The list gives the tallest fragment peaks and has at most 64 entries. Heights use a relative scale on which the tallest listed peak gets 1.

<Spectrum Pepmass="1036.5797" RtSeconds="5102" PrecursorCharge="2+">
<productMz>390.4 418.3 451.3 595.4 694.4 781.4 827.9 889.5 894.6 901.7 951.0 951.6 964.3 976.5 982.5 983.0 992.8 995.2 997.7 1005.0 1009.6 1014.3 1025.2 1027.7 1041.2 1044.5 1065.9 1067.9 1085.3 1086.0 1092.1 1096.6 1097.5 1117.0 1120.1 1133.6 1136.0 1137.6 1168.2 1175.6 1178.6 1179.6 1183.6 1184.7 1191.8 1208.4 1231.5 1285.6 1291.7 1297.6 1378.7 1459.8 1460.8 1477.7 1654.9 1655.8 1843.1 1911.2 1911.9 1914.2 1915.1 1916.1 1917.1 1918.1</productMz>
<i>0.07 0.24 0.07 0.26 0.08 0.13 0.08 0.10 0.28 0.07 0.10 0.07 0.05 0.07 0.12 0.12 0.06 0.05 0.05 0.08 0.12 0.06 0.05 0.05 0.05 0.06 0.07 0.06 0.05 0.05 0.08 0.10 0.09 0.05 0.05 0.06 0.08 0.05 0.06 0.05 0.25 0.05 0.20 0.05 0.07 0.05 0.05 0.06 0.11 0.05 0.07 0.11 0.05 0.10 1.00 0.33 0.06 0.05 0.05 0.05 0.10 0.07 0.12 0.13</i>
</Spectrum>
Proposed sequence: (tmtpro)-LPC(cam)TLSSDLSVGSK(tmtpro) (99%)
Elemental formula: C77[13C]14H156N18[15N]4O29S
Theoretical neutral mass: 2071.1480 Da
Intensity explained: 60%
Stretches of unproven order: P2-L5, G12-S13
Assignments:
ion	m/z
a1	390.4
b1	418.3
y1	451.3
y3	595.4
y4	694.4
y5	781.4
y13^2+	827.9
b5	889.5
y6	894.6
b6	976.5
y7	1009.6
precursor-H2O^2+	1027.7
y8	1096.6
b8	1178.6
b8 13C	1179.6
y9	1183.6
y9 13C	1184.7
b9	1291.7
b10	1378.7
b11-H2O	1459.8
b11-H2O 13C	1460.8
b11	1477.7
y13	1654.9
y13 13C	1655.8

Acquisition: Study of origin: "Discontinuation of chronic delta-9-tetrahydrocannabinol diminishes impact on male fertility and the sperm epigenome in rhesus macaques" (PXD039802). Organism(s): Macaca mulatta. Experimental condition: run type: fraction series; material: seminal fluid; mixed conditions: pre-THC, moderate THC, heavy THC and post-discontinuation samples plus pooled reference. Digest: trypsin. Recorded on Orbitrap Fusion. The fragment scans are low resolution (about ±0.5 m/z).